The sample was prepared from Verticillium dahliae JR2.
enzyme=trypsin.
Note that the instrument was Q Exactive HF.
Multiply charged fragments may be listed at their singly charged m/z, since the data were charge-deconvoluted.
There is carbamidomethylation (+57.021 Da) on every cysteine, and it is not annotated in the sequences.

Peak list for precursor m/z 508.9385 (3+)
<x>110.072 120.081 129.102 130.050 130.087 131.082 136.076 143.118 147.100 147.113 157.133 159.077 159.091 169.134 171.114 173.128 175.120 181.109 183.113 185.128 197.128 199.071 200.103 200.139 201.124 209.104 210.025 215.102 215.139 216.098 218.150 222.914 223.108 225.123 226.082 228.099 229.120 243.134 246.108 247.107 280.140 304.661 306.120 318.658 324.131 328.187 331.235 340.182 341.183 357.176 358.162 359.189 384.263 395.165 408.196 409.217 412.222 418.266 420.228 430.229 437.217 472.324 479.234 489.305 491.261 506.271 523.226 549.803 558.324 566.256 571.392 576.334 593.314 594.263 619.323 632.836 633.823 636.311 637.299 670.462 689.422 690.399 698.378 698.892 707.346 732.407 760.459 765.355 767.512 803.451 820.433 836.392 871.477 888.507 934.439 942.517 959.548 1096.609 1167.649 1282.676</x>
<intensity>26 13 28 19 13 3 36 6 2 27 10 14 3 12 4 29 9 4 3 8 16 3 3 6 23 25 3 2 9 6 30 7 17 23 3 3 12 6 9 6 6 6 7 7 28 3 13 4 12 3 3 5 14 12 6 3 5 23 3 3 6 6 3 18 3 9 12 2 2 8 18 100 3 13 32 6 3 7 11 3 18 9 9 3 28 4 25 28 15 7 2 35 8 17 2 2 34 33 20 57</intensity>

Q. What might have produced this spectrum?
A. (ac)-SLDAHAQALSASLAK
Confidence: 99%
Other contenders: none

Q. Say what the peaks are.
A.
ion	m/z
imm. H	110.07
y1-H2O+	129.10
b1+	130.05
y1-NH3+	130.09
internal-SA-CO	131.08
y1+	147.11
internal-AL-CO	157.13
internal-SA	159.08
internal-AH-CO	181.11
internal-AL	185.13
internal-AQ	200.10
y2-H2O+	200.14
y2-NH3+	201.12
internal-AH	209.10
a2+	215.14
y2+	218.15
b2-H2O+	225.12
internal-SAS-H2O	228.10
internal-LD	229.12
b2+	243.13
internal-SAS	246.11
internal-AHA	280.14
internal-DAH	324.13
y3+	331.24
b3+	358.16
internal-DAHA	395.17
y4+	418.27
internal-LDAH	437.22
y5+	489.31
y6-H2O+	558.32
b5+	566.26
y6+	576.33
y13-H2O++	632.84
b6+	637.30
y7+	689.42
y14++	698.38
y8+	760.46
b7+	765.36
b8+	836.39
y9-NH3+	871.48
y9+	888.51
y10-NH3+	942.52
y10+	959.55
y11+	1096.61
y12+	1167.65
y13+	1282.68

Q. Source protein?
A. Phosphatidylethanolamine-binding protein (BJF96_g6221, A0A2J8FCZ7), residues 2 to 16.

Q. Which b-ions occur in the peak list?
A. b1, b2, b3, b5, b6, b7 and b8.